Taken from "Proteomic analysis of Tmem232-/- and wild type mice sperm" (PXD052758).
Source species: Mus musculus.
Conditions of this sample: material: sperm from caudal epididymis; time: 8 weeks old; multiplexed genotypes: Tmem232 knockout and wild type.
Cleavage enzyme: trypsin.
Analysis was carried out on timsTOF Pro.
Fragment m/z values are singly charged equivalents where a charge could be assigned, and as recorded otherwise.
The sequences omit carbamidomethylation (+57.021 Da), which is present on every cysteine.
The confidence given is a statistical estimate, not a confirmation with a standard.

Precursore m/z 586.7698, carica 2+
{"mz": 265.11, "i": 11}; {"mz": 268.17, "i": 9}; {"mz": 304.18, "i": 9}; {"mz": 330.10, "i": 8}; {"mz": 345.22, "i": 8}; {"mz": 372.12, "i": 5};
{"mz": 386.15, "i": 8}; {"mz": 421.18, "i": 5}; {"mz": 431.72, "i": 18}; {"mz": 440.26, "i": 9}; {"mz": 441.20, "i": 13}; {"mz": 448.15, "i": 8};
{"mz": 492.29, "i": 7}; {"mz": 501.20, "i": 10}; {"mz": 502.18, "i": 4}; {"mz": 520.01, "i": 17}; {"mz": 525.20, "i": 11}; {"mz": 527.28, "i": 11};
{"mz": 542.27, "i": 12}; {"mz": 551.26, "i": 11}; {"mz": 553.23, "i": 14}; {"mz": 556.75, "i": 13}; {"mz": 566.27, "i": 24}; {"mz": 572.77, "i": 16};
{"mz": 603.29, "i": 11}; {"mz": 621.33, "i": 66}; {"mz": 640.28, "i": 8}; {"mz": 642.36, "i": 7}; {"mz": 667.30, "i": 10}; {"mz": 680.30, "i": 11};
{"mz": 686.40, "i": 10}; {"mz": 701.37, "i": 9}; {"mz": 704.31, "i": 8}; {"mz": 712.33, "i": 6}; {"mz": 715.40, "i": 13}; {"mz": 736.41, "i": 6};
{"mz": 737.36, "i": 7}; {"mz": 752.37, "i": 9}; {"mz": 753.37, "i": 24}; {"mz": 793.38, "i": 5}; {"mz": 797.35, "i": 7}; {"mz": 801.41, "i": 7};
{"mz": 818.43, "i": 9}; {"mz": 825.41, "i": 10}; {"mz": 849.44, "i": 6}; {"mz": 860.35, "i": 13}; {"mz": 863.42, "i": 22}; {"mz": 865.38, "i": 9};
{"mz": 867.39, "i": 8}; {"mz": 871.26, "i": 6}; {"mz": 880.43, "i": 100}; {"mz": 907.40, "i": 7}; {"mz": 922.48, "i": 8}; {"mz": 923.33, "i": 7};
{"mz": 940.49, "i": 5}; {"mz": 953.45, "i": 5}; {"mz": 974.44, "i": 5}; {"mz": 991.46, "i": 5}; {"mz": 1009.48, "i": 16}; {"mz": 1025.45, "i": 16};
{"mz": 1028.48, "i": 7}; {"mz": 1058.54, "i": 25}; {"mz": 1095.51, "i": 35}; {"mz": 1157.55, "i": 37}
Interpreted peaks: y3 = 345.22; b3 = 421.18; y7-H2O²⁺ = 431.72; y4 = 492.29; y5 = 621.33; y6 = 752.37; y7-NH3 = 863.42; y7 = 880.43; y8-H2O = 991.46; y8 = 1009.48
Leading candidate: YEQMEFLGR
Posterior probability: 99%
Modifications: none; Chemical formula: C52H77N13O16S; Calculated monoisotopic mass: 1171.5332 Da; Error: -6.9 ppm; Bond coverage: 6 of 8; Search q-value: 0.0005; Source protein: Cation channel sperm-associated auxiliary subunit TMEM249 (Tmem249, A0A2R8VHF7); Location: 110-118; Residues the ladder does not order: L7-R9